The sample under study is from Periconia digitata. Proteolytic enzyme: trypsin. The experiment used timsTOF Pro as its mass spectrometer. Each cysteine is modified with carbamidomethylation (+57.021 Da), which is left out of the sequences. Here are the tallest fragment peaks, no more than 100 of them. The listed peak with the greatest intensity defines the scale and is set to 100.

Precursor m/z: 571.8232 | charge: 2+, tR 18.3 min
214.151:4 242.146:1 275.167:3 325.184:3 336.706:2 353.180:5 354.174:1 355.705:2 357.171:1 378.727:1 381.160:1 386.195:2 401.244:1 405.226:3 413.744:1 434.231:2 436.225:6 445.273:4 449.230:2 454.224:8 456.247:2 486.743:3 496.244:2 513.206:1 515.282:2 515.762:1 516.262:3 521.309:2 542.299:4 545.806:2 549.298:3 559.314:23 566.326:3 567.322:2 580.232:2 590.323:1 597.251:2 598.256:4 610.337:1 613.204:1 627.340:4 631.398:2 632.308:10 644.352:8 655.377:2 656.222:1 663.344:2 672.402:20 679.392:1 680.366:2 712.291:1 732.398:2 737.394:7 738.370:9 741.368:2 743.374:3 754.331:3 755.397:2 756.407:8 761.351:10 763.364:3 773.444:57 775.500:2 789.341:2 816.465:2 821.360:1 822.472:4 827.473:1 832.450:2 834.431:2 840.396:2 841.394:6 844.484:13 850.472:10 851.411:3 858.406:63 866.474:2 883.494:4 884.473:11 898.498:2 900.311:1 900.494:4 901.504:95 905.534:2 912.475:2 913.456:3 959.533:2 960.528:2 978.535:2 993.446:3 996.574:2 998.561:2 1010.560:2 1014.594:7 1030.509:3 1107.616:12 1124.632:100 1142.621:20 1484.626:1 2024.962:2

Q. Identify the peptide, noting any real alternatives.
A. QIGATINGLQK (99%)

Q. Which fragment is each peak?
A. 275.167: y2+, 445.273: y4+, 559.314: y5+, 672.402: y6+, 336.706: y6++, 773.444: y7+, 844.484: y8+, 901.504: y9+, 1014.594: y10+, 242.146: b2+, 755.397: b8+, 542.299: y5-NH3+, 655.377: y6-NH3+, 756.407: y7-NH3+, 413.744: y8-H2O++, 883.494: y9-H2O+, 884.473: y9-NH3+, 996.574: y10-H2O+, 353.180: b4-NH3+, 454.224: b5-NH3+, 566.326: b6-H2O+, 680.366: b7-H2O+, 737.394: b8-H2O+, 738.370: b8-NH3+, 850.472: b9-H2O+, 978.535: b10-H2O+, 214.151: a2+

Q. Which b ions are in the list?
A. b2 and b8.

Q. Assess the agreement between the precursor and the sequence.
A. The error is -12.0 ppm, given a calculated m/z of 571.8300.